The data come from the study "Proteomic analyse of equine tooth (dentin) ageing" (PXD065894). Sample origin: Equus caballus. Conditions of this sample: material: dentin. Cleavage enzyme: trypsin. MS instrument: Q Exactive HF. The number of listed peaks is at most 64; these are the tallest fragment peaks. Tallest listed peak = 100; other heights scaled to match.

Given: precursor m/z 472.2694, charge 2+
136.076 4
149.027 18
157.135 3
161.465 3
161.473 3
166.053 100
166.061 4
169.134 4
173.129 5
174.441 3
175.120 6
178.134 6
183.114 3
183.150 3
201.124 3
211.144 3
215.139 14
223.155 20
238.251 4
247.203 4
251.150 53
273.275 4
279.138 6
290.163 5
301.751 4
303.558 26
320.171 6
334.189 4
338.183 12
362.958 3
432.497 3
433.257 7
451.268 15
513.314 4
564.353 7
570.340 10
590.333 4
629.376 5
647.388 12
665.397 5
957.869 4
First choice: HLSLLTIM[Oxidation]
Reliability: 0.99
Chemical formula: C42H74N10O12S; Theoretical neutral mass: 942.5208 Da; Share of listed intensity explained: 65%; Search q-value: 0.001; Neutral mass: 942.524 Da; Stretches of unproven order: H1-L2
Fragment assignments: y1 166.053, y2 279.138, b2 251.150, b3 338.183, b4 451.268, b5 564.353, b6 665.397, y2-CH4SO 215.139, b3-H2O 320.171, b4-H2O 433.257, b6-H2O 647.388, a2 223.155, int. LS-CO 173.129, int. LS-H2O 183.114, int. LS 201.124